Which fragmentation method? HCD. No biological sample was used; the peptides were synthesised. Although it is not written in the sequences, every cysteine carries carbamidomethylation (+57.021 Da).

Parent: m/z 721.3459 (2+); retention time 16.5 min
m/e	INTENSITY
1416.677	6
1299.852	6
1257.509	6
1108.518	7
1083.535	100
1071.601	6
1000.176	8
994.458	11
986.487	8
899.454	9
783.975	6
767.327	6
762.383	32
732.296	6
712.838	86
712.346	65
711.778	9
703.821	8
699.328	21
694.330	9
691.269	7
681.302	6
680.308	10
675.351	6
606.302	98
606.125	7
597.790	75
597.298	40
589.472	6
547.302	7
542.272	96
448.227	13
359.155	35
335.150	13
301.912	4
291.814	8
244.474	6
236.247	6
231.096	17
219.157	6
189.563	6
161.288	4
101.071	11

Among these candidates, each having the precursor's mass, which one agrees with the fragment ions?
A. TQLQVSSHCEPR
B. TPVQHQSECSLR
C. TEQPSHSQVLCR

Answer C: TEQPSHSQVLCR. b and y ions that find a matching peak: 0 for A, 0 for B and 15 for C.

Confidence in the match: 99%
What each peak is:
y2: 335.150
y3: 448.227
y4: 547.302
y5: 675.351
y6: 762.383
y7: 899.454
y8: 986.487
y9: 1083.535
y9++: 542.272
y10++: 606.302
b2: 231.096
b3: 359.155
b6: 680.308
b7: 767.327
b9: 994.458
y10-H2O++: 597.298
y10-NH3++: 597.790
precursor-H2O++: 712.346
precursor-NH3++: 712.838
Q immonium: 101.071